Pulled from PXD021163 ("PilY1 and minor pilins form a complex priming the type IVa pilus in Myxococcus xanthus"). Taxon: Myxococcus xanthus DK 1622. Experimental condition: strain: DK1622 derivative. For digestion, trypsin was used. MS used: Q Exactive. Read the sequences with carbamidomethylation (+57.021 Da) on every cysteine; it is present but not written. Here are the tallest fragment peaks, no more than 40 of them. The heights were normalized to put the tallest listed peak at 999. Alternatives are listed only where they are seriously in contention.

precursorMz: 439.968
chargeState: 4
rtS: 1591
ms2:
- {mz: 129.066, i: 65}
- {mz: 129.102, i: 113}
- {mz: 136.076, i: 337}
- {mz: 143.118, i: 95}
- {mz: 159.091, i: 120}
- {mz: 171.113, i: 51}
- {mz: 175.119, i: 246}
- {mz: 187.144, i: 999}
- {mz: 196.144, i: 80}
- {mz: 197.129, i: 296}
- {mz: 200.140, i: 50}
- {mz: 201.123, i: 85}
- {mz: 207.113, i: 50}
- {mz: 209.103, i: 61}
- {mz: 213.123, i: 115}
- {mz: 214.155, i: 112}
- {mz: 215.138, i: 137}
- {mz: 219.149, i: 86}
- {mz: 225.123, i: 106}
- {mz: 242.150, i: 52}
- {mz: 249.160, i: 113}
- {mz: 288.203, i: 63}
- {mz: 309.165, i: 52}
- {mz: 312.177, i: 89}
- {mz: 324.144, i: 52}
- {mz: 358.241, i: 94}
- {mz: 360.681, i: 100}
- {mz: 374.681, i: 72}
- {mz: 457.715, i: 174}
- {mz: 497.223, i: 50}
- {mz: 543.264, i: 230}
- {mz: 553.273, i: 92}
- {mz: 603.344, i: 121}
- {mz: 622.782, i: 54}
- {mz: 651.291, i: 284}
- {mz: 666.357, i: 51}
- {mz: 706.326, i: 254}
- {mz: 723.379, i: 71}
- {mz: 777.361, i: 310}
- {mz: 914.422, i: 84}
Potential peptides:
1. TLQLGGSWHAYGSSHR (confident)
Modified residues: none
Formula: C77H113N25O23
Theoretical neutral mass: 1755.8441 Da
Bond coverage: 9 of 15
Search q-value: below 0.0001
Source protein: Signal peptide peptidase SppA, 36K type (sppA, Q1D9H3)
Protein positions: 124-139
Order taken from the database: T1-L2, Q3-L4, G6-W8, G12-S14
Interpreted peaks:
m/z 136.076: imm(Y)
m/z 143.118: int. LG-CO
m/z 159.091: imm(W)
m/z 171.113: int. LG
m/z 175.119: y1
m/z 187.144: a2
m/z 197.129: b2-H2O
m/z 209.103: int. HA
m/z 214.155: int. LQ-CO
m/z 215.138: b2
m/z 242.150: int. LQ
m/z 312.177: y2
m/z 324.144: int. WH
m/z 457.715: y8++
m/z 543.264: y5
m/z 622.782: y11++
m/z 651.291: y12++
m/z 706.326: y6
m/z 777.361: y7
m/z 914.422: y8